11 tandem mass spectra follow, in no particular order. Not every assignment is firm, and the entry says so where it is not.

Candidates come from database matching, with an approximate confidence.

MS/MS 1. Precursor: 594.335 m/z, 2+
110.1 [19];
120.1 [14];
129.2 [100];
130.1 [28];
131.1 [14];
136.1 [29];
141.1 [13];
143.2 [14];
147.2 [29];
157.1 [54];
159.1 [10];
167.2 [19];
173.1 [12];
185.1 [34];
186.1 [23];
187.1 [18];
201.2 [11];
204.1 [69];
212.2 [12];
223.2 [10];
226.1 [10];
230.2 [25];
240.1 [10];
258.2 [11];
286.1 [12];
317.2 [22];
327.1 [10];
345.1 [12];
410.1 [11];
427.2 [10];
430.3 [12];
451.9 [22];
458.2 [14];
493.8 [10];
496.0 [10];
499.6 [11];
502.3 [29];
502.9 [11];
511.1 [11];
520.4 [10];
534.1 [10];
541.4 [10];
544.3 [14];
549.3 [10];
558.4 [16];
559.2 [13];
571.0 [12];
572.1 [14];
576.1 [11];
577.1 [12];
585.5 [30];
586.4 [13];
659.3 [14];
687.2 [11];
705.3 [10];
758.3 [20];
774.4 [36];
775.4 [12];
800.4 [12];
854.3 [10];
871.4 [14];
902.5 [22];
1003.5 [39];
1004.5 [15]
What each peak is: y1-H2O at 129.2; y1 at 147.2; a2 at 157.1; b2-H2O at 167.2; b2 at 185.1; y2 at 204.1; a3 at 258.2; b3 at 286.1; y3 at 317.2; y4 at 430.3; y8^2 at 451.9; y9^2 at 502.3; y5 at 544.3; precursor-H2O^2 at 585.5; y6 at 659.3; b7 at 758.3; y7 at 774.4; y7+i at 775.4; b8 at 871.4; y8 at 902.5; y9 at 1003.5; y9+i at 1004.5
Candidates, best first:
  ALTKDN[+0.9840]NLLGK (confidence 70%)
  ALTKDNN[+0.9840]LLGK (confidence 25%)
Same sequence; the site is what is uncertain.
Measured neutral mass: 1186.655 Da

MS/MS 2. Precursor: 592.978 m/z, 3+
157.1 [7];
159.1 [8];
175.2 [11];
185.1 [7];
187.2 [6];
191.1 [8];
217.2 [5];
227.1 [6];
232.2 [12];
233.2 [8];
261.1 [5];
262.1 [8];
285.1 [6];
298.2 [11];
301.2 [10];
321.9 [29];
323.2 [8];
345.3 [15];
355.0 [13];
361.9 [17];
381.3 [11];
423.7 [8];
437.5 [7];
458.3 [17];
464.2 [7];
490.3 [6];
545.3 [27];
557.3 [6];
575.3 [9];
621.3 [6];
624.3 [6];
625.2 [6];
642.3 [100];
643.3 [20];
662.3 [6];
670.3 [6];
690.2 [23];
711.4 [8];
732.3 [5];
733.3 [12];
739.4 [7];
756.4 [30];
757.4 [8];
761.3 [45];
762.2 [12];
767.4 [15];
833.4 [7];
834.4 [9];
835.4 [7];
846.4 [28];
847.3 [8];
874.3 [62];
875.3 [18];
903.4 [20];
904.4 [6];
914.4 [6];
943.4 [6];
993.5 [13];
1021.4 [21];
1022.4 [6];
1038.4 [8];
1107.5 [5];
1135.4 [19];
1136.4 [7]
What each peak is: y1-H2O at 157.1; y1 at 175.2; y2 at 232.2; y6^2 at 321.9; y3 at 345.3; b6^2 at 381.3; y4 at 458.3; b3 at 464.2; y5 at 545.3; y6-H2O at 624.3; y6-NH3 at 625.2; y6 at 642.3; y6+i at 643.3; a5 at 662.3; b5 at 690.2; a6 at 733.3; y7-NH3 at 739.4; y7 at 756.4; y7+i at 757.4; b6 at 761.3; b6+i at 762.2; b7 at 874.3; b7+i at 875.3; y8 at 903.4; y8+i at 904.4; b8 at 1021.4; b8+i at 1022.4; b9 at 1135.4; b9+i at 1136.4
Candidates, best first:
  FRC[+57.0215]PEALFNPSLIGR (confidence 99%)
Backbone bonds with an ion: 11 of 14; Organism: Plasmodium berghei; Measured neutral mass: 1775.912 Da; Order not fixed by the main ion series: F1-C3, P4-E5

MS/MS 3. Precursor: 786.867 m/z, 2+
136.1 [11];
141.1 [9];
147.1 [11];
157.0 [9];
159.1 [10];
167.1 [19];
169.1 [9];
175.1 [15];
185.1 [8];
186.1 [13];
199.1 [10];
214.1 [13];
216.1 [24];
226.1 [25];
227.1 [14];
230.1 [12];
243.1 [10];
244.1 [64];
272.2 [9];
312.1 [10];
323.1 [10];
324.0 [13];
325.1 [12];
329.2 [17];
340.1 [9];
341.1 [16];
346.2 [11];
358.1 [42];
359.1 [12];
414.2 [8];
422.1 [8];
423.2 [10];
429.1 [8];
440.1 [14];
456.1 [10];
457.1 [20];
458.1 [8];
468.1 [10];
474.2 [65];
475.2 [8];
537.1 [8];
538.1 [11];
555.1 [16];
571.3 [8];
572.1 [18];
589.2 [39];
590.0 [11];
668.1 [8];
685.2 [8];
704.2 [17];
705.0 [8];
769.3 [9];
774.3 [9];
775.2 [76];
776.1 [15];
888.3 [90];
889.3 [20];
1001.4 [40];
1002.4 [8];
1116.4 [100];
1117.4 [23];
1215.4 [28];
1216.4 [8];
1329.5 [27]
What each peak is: y1-H2O at 157.0; y1 at 175.1; a2 at 216.1; b2-H2O at 226.1; b2 at 244.1; y3 at 346.2; b3 at 358.1; b3+i at 359.1; a4 at 429.1; b4-NH3 at 440.1; y4-H2O at 456.1; b4 at 457.1; b4+i at 458.1; y4 at 474.2; y4+i at 475.2; b5-NH3 at 555.1; b5 at 572.1; y5 at 589.2; y5+i at 590.0; b6-NH3 at 668.1; b6 at 685.2; y6 at 704.2; y6+i at 705.0; y7 at 775.2; y7+i at 776.1; y8 at 888.3; y8+i at 889.3; y9 at 1001.4; y9+i at 1002.4; y10 at 1116.4; y10+i at 1117.4; y11 at 1215.4; y11+i at 1216.4; y12 at 1329.5
Candidates, best first:
  NENVDIIAN[+0.9840]DQGNR (confidence 95%)
Backbone bonds with an ion: 11 of 13; Measured neutral mass: 1571.719 Da; Order not fixed by the main ion series: N1-E2, G12-N13

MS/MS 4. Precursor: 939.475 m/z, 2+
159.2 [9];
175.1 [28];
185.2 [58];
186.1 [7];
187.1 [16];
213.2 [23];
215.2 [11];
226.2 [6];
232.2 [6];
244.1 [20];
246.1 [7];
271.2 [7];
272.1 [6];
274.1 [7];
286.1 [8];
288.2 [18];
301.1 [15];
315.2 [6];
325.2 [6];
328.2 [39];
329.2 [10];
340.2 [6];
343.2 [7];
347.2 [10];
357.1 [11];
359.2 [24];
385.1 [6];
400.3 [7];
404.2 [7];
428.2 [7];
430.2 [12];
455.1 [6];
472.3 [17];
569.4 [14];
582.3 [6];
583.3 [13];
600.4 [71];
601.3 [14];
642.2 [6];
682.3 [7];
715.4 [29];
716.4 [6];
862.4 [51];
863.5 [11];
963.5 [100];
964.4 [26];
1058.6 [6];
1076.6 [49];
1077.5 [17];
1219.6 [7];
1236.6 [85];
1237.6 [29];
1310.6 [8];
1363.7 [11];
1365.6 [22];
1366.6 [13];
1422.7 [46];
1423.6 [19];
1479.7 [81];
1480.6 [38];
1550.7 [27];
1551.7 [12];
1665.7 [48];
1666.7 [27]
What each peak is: y1 at 175.1; a2 at 185.2; b2 at 213.2; y2-NH3 at 271.2; y2 at 288.2; b3 at 328.2; y3 at 359.2; a5 at 428.2; y4-NH3 at 455.1; y4 at 472.3; y5-H2O at 582.3; y5-NH3 at 583.3; y5 at 600.4; y5+i at 601.3; b7 at 642.2; y6 at 715.4; y6+i at 716.4; y7 at 862.4; y7+i at 863.5; y8 at 963.5; y8+i at 964.4; y9-H2O at 1058.6; y9 at 1076.6; y9+i at 1077.5; y10-NH3 at 1219.6; y10 at 1236.6; y10+i at 1237.6; y11 at 1365.6; y11+i at 1366.6; y12 at 1422.7; y12+i at 1423.6; y13 at 1479.7; y13+i at 1480.6; y14 at 1550.7; y14+i at 1551.7; y15 at 1665.7; y15+i at 1666.7
Candidates, best first:
  IVDAGGEC[+57.0215]LTFDQLALR (confidence 99%)
Backbone bonds with an ion: 15 of 16; Measured neutral mass: 1876.935 Da; Order not fixed by the main ion series: I1-V2

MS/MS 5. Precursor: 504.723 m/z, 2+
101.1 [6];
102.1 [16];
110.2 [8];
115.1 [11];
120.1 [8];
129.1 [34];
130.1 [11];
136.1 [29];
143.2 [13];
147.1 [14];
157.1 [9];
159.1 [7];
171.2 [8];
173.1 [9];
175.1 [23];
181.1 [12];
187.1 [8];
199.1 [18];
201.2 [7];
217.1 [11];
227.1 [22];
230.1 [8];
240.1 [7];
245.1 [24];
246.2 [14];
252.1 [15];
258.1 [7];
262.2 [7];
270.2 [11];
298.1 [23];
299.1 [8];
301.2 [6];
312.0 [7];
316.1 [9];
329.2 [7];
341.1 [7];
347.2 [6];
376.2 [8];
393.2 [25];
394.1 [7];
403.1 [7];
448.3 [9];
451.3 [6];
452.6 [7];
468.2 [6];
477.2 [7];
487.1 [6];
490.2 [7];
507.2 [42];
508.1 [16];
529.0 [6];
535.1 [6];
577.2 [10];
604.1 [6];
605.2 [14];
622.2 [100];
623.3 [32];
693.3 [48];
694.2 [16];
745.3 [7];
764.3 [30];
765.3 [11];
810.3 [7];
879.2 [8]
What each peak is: a1 at 102.1; imm F at 120.1; y1-H2O at 157.1; y1 at 175.1; a2 at 217.1; b2-H2O at 227.1; b2 at 245.1; y2 at 246.2; b3-H2O at 298.1; b3 at 316.1; y6^2 at 347.2; y3-NH3 at 376.2; y3 at 393.2; y3+i at 394.1; y4-NH3 at 490.2; y4 at 507.2; y4+i at 508.1; y5 at 622.2; y5+i at 623.3; y6 at 693.3; y6+i at 694.2; b7-H2O at 745.3; y7 at 764.3; y7+i at 765.3
Candidates, best first:
  EDAAN[+0.9840]NFAR (confidence 75%)
  EDAANN[+0.9840]FAR (confidence 25%)
Same sequence; the site is what is uncertain.
Measured neutral mass: 1007.431 Da

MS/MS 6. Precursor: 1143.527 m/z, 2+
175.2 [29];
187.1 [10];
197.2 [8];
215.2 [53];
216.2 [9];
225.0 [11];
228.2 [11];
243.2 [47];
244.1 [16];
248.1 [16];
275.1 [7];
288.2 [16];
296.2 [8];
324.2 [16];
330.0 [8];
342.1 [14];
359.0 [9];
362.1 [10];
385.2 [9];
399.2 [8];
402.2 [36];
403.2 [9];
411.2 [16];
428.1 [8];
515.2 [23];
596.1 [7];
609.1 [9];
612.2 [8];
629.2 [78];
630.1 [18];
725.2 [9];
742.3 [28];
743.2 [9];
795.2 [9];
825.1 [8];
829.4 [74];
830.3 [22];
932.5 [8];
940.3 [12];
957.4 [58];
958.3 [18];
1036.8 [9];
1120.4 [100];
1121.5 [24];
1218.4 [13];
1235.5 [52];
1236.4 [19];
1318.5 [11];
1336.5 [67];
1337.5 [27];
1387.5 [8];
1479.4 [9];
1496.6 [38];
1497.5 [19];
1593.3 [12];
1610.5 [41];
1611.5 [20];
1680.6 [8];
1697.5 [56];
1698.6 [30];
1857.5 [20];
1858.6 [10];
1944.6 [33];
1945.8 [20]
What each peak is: a2 at 215.2; b2-H2O at 225.0; y2 at 288.2; b3 at 342.1; y3 at 402.2; y3+i at 403.2; b4-H2O at 411.2; y4 at 515.2; y10-H2O^2 at 609.1; y5-NH3 at 612.2; y5 at 629.2; y5+i at 630.1; y6-NH3 at 725.2; y6 at 742.3; y6+i at 743.2; y7 at 829.4; y7+i at 830.3; y8-NH3 at 940.3; y8 at 957.4; y8+i at 958.3; y9 at 1120.4; y9+i at 1121.5; y10-NH3 at 1218.4; y10 at 1235.5; y10+i at 1236.4; y11-H2O at 1318.5; y11 at 1336.5; y11+i at 1337.5; y12-NH3 at 1479.4; y12 at 1496.6; y12+i at 1497.5; y13 at 1610.5; y13+i at 1611.5; y14-NH3 at 1680.6; y14 at 1697.5; y14+i at 1698.6; y15 at 1857.5; y15+i at 1858.6; y16 at 1944.6; y16+i at 1945.8
Candidates, best first:
  ELVSC[+57.0215]SNC[+57.0215]TDYQSINLNIR (confidence 99%)
Backbone bonds with an ion: 15 of 18; Measured neutral mass: 2285.039 Da; Order not fixed by the main ion series: E1-V3, I18-R19

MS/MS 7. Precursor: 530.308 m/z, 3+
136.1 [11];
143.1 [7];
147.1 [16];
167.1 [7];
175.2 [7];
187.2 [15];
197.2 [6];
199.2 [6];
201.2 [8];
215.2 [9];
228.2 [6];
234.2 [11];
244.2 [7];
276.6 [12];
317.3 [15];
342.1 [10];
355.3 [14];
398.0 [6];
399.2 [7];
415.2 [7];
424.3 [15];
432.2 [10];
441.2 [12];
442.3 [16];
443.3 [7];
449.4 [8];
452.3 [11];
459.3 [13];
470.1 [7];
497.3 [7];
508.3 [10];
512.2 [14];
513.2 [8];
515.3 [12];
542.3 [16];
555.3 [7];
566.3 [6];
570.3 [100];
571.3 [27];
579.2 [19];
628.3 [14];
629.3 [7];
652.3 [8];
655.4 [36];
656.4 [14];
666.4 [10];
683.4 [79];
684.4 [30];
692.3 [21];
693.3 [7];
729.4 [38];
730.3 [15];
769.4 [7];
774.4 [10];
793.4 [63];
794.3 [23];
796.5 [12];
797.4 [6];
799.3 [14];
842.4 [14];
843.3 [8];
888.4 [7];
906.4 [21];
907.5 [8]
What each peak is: y1 at 147.1; a2 at 228.2; y3 at 317.3; b3 at 355.3; b7^2 at 399.2; y4-NH3 at 415.2; b4-H2O at 424.3; y4 at 432.2; b4 at 442.3; b8^2 at 449.4; a5 at 542.3; b5 at 570.3; b5+i at 571.3; y5 at 579.2; a6 at 655.4; b6-NH3 at 666.4; b6 at 683.4; b6+i at 684.4; y6 at 692.3; y6+i at 693.3; y7 at 793.4; y7+i at 794.3; b7 at 796.5; b7+i at 797.4; y8 at 906.4; y8+i at 907.5
Candidates, best first:
  RVVSQLLTLM[+15.9949]DGIK (confidence 99%)
Backbone bonds with an ion: 10 of 13; Measured neutral mass: 1587.902 Da; Order not fixed by the main ion series: R1-V3, G12-I13

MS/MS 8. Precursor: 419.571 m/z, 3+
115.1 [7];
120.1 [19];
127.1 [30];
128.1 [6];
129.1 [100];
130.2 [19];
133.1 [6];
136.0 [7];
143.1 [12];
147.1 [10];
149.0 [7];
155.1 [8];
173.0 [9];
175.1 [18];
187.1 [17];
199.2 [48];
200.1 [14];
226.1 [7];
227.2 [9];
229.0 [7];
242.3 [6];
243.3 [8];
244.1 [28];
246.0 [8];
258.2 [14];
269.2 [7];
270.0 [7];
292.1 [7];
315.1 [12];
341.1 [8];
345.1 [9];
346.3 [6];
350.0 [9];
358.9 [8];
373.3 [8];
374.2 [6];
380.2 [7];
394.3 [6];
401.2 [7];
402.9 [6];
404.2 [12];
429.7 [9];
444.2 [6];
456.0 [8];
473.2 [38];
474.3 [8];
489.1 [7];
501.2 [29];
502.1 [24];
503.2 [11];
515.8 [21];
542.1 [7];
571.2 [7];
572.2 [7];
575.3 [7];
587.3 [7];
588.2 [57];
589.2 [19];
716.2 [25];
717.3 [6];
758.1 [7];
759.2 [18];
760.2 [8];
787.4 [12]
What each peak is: y3^2 at 173.0; y1 at 175.1; a2 at 199.2; b2 at 227.2; y2-NH3 at 229.0; y2 at 246.0; y3 at 345.1; y6^2 at 358.9; y7^2 at 394.3; y8^2 at 429.7; y4 at 473.2; y4+i at 474.3; y10^2 at 515.8; y5-NH3 at 571.2; y11^2 at 572.2; y5 at 588.2; y5+i at 589.2; y6 at 716.2; y6+i at 717.3; y7 at 787.4
Candidates, best first:
  LIGDAAKN[+0.9840]QVAR (confidence 60%)
  LIGDAAKNQ[+0.9840]VAR (confidence 40%)
Same sequence; the site is what is uncertain.
Measured neutral mass: 1255.691 Da

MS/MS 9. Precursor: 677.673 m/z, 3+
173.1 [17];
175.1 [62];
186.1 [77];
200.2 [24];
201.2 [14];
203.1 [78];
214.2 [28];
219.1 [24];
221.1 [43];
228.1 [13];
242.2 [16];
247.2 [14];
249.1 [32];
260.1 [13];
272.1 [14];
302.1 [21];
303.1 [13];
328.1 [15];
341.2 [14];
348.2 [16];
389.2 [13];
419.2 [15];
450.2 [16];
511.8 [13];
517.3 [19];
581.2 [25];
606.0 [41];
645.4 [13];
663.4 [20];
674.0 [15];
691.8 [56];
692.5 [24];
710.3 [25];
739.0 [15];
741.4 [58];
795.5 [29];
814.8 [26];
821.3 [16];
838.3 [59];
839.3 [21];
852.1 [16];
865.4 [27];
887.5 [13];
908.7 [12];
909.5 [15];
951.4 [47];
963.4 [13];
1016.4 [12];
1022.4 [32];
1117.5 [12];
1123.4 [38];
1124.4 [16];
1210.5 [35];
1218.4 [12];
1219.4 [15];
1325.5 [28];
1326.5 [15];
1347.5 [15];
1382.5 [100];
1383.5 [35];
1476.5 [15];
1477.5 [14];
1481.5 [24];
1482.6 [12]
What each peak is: y1 at 175.1; b2 at 203.1; b3 at 302.1; y2 at 303.1; y3 at 450.2; y8^2 at 511.8; y4 at 581.2; y10^2 at 606.0; y11^2 at 663.4; y12^2 at 691.8; y5 at 710.3; y13^2 at 741.4; y14^2 at 814.8; b8 at 821.3; y6 at 838.3; y6+i at 839.3; y15^2 at 865.4; y7 at 951.4; y8 at 1022.4; y9 at 1123.4; y9+i at 1124.4; y10 at 1210.5; y11 at 1325.5; y11+i at 1326.5; y12 at 1382.5; y12+i at 1383.5; y13 at 1481.5; y13+i at 1482.6
Candidates, best first:
  MAVTFVGN[+0.9840]STAIQEMFKR (confidence 99%)
Backbone bonds with an ion: 16 of 17; Measured neutral mass: 2029.997 Da; Order not fixed by the main ion series: M1-A2

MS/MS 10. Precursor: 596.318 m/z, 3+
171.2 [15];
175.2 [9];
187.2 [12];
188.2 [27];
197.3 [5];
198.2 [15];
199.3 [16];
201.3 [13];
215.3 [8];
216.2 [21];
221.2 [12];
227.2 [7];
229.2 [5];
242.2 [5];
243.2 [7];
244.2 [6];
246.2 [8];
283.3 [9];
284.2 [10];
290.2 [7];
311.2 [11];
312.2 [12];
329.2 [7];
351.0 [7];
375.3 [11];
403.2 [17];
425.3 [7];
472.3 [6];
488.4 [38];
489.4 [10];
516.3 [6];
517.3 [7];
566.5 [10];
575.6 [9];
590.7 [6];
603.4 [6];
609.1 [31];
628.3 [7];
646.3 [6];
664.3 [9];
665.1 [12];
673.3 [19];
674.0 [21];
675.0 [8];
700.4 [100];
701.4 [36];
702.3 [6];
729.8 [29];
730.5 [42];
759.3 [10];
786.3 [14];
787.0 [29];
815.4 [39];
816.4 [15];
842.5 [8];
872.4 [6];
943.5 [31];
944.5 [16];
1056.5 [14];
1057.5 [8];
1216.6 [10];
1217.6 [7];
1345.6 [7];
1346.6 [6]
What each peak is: y1 at 175.2; y3^2 at 188.2; b2 at 216.2; b3-H2O at 311.2; b3-NH3 at 312.2; b3 at 329.2; y3 at 375.3; y8^2 at 472.3; y4 at 488.4; y4+i at 489.4; y5 at 603.4; y10^2 at 609.1; y11-H2O^2 at 664.3; y11^2 at 673.3; y6 at 700.4; y6+i at 701.4; y12^2 at 729.8; y13^2 at 786.3; y7 at 815.4; y7+i at 816.4; y8 at 943.5; y8+i at 944.5; y9 at 1056.5; y9+i at 1057.5; y10 at 1216.6; y10+i at 1217.6; y11 at 1345.6; y11+i at 1346.6
Candidates, best first:
  NTIIEC[+57.0215]LKDPDISIR (confidence 99%)
Backbone bonds with an ion: 12 of 14; Measured neutral mass: 1785.932 Da; Order not fixed by the main ion series: N1-T2, S13-I14

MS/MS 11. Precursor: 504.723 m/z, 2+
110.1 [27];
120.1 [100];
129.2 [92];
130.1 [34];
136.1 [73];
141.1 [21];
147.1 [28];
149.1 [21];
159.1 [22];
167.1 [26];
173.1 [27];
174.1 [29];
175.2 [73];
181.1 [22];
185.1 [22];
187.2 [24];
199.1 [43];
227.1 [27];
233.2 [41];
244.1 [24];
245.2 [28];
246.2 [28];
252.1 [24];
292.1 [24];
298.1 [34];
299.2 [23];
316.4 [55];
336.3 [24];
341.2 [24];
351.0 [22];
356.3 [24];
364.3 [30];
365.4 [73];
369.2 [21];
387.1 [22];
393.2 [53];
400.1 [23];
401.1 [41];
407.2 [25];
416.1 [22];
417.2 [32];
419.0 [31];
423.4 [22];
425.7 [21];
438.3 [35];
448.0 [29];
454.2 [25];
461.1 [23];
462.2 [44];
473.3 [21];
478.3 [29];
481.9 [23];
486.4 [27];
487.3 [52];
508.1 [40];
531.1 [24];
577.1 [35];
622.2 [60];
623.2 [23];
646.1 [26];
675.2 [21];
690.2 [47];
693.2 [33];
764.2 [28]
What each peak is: imm F at 120.1; y1 at 175.2; b2-H2O at 227.1; b2 at 245.2; y2 at 246.2; b3-H2O at 298.1; b4 at 387.1; y3 at 393.2; y4 at 508.1; y5 at 622.2; y5+i at 623.2; y6 at 693.2; y7 at 764.2
Candidates, best first:
  EDAANN[+0.9840]FAR (confidence 98%)
Backbone bonds with an ion: 7 of 8; Measured neutral mass: 1007.431 Da; Order not fixed by the main ion series: E1-D2

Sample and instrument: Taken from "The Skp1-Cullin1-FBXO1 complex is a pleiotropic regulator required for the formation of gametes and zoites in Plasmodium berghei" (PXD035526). Organism of origin: Plasmodium berghei anka. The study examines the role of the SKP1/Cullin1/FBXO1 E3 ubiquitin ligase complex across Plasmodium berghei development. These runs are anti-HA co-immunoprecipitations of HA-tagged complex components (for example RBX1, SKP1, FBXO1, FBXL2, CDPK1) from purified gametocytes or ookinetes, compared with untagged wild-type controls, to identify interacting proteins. MS2 resolution: low (0.5 m/z tolerance).